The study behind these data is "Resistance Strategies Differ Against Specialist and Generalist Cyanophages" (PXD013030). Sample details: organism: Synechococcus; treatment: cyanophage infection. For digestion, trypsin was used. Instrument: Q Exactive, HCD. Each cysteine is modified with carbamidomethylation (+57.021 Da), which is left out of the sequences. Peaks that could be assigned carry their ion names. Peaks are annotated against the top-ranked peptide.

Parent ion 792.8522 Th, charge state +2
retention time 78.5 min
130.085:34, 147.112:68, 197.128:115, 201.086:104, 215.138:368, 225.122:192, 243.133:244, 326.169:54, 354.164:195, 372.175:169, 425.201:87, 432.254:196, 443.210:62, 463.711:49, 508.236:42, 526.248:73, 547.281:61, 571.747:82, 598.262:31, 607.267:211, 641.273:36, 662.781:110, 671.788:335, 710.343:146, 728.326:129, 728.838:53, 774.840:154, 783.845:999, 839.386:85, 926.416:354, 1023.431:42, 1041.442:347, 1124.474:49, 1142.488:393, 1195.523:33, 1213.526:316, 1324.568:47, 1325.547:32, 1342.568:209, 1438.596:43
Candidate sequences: none found
Neutral mass: 1583.690 Da